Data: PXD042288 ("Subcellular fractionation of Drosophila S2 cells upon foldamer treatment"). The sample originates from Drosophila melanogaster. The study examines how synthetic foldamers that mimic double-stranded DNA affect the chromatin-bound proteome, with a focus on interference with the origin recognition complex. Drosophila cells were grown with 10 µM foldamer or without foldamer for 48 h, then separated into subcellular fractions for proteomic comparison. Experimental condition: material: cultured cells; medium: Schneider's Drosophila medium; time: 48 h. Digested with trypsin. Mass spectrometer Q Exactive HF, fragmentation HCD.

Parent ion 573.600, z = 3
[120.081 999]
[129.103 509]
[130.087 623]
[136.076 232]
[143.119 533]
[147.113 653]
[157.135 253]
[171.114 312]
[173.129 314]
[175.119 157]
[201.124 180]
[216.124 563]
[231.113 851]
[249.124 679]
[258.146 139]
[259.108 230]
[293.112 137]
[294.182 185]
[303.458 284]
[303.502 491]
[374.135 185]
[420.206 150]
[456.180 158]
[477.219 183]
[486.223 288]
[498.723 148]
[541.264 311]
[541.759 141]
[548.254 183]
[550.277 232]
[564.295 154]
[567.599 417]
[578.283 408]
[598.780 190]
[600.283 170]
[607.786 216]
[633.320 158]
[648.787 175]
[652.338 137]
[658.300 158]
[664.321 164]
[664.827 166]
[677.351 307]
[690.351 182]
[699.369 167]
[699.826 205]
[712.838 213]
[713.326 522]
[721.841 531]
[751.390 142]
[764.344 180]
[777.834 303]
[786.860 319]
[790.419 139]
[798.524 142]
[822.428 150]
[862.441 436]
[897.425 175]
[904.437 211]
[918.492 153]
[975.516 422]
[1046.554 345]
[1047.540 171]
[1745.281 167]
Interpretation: EFDLDIGTIVGTSGEK and a potassium ion in place of a proton (+37.956 Da), position not fixed by the fragments
Match confidence: probable
Observed mass: 1717.778 Da
Labelled peaks: imm(F) (120.081); y1-H2O (129.103); y1-NH3 (130.087); y1 (147.113); a2 (249.124); y2-H2O (258.146); b2-H2O (259.108); b3-H2O (374.135); y4 (420.206); parent-H2O+++ (567.599); y6 (578.283); y12-H2O++ (598.780); y12++ (607.786); y13++ (664.321); y13++ 13C (664.827); y7 (677.351); y14-H2O++ (712.838); y14-NH3++ (713.326); y14++ (721.841); y15-NH3++ (786.860); y8 (790.419)